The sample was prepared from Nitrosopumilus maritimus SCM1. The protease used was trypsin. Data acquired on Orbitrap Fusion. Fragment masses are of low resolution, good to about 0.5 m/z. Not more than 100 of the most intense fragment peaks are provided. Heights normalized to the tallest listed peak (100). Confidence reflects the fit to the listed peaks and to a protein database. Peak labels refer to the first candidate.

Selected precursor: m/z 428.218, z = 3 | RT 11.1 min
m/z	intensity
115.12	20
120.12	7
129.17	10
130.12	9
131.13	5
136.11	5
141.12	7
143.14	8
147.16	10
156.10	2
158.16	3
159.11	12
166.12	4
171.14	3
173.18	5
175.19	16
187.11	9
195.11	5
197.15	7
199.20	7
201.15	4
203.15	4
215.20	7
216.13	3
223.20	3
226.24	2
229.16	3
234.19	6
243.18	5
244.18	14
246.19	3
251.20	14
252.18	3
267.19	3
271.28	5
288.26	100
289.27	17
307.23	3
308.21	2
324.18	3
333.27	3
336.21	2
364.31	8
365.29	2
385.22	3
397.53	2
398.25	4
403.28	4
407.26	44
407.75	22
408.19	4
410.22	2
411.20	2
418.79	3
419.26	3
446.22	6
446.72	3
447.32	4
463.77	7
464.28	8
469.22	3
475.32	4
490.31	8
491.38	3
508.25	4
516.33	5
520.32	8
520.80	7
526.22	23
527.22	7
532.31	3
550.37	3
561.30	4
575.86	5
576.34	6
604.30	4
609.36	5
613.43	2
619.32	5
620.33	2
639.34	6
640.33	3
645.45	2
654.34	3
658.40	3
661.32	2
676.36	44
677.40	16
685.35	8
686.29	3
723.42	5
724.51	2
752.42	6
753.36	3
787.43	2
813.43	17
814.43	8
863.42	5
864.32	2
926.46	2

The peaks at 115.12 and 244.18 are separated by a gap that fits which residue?
The spacing comes out at 129.06. That corresponds to glutamate (E), residue mass 129.04.

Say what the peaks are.
| m/z | ion |
|---|---|
| 288.26 | y2+ |
| 407.26 | y7++ |
| 676.36 | y6+ |
| 115.12 | b2+ |
| 813.43 | y7+ |
| 677.40 | y6+ iso1 |
| 175.19 | y1+ |
| 244.18 | b3+ |
| 814.43 | y7+ iso1 |
| 490.31 | y4+ |
| 619.32 | y5+ |
| 403.28 | y3+ |
| 491.38 | y4+ iso1 |
| 926.46 | y8+ |
| 620.33 | y5+ iso1 |

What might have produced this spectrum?
1. GGELLHGESDIR, 99%